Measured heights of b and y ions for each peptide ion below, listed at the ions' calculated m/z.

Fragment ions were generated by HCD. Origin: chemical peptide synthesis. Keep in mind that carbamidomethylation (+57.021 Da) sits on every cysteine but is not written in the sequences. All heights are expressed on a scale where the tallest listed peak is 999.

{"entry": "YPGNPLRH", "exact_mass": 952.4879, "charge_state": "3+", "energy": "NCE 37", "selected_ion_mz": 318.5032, "peaks": {"156.08": [708, "y1"], "261.12": [24, "b2"], "261.66": [345, "y4^2"], "312.18": [354, "y2"], "318.14": [30, "b3"], "318.68": [67, "y5^2"], "425.26": [347, "y3"], "432.19": [35, "b4"], "522.31": [999, "y4"], "636.36": [190, "y5"], "693.38": [612, "y6"]}}

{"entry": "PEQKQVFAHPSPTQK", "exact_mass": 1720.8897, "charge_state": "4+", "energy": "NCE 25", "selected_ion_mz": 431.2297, "peaks": {"147.11": [208, "y1"], "227.10": [104, "b2"], "306.16": [150, "b5^2"], "329.18": [999, "y6^2"], "355.16": [113, "b3"], "388.20": [69, "b10^3"], "397.71": [65, "y7^2"], "417.22": [333, "b11^3"], "473.27": [410, "y4"], "483.25": [152, "b13^3"], "483.26": [152, "b4"], "499.27": [80, "y13^3"], "506.76": [353, "y9^2"], "533.28": [438, "b9^2"], "542.29": [240, "y14^3"], "556.30": [180, "y10^2"], "560.30": [81, "y5"], "611.31": [82, "b5"], "657.36": [235, "y6"]}}

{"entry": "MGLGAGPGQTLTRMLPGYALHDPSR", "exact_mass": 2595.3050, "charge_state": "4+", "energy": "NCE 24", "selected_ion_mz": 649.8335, "peaks": {"175.12": [33, "y1"], "189.07": [227, "b2"], "302.15": [192, "b3"], "306.15": [41, "y5^2"], "398.21": [19, "y7^2"], "430.21": [130, "b5"], "474.23": [39, "y4"], "487.23": [49, "b6"], "556.78": [150, "y10^2"], "611.29": [85, "y5"], "613.32": [37, "y11^2"], "652.68": [18, "y17^3"], "671.68": [26, "y18^3"], "686.35": [17, "b14^2"], "704.03": [523, "y19^3"], "708.37": [19, "b21^3"], "723.04": [999, "y20^3"], "724.37": [78, "y6"], "742.89": [31, "b15^2"], "746.71": [292, "b22^3"], "746.72": [292, "y21^3"], "765.73": [885, "y22^3"], "791.42": [38, "b16^2"], "795.41": [76, "y7"], "803.42": [141, "y23^3"], "807.41": [39, "y14^2"], "822.43": [261, "y24^3"], "936.98": [20, "b19^2"], "1055.55": [31, "y19^2"], "1084.55": [22, "b12"], "1112.55": [87, "y10"]}}

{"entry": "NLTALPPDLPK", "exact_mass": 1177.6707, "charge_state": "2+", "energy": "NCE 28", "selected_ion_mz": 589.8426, "peaks": {"147.11": [15, "y1"], "228.13": [291, "b2"], "244.17": [57, "y2"], "329.18": [85, "b3"], "333.69": [44, "y6^2"], "357.25": [32, "y3"], "390.24": [21, "y7^2"], "400.22": [104, "b4"], "472.28": [10, "y4"], "513.30": [77, "b5"], "569.33": [33, "y5"], "666.38": [999, "y6"], "779.47": [211, "y7"], "850.50": [248, "y8"], "935.52": [6, "b9"], "951.55": [457, "y9"]}}

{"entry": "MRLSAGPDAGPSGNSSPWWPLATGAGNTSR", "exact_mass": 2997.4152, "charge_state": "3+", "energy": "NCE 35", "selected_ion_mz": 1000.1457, "peaks": {"175.12": [59, "y1"], "262.15": [21, "y2"], "288.15": [26, "b2"], "363.20": [12, "y3"], "401.23": [19, "b3"], "488.26": [25, "b4"], "522.78": [50, "y11^2"], "534.26": [48, "y5"], "559.30": [42, "b5"], "605.30": [39, "y6"], "615.81": [35, "y12^2"], "616.32": [61, "b6"], "656.31": [11, "b14^2"], "662.32": [151, "y7"], "699.83": [17, "b15^2"], "713.38": [11, "b7"], "757.38": [13, "y14^2"], "763.37": [198, "y8"], "828.40": [249, "b8"], "834.41": [231, "y9"], "899.44": [77, "b9"], "947.49": [118, "y10"], "956.46": [108, "b10"], "1044.54": [999, "y11"], "1140.55": [31, "b12"], "1197.57": [21, "b13"], "1197.57": [21, "b24^2"], "1230.62": [150, "y12"], "1311.61": [34, "b14"], "1416.70": [31, "y13"], "1485.68": [94, "b16"], "1513.75": [99, "y14"], "1768.81": [24, "b18"]}}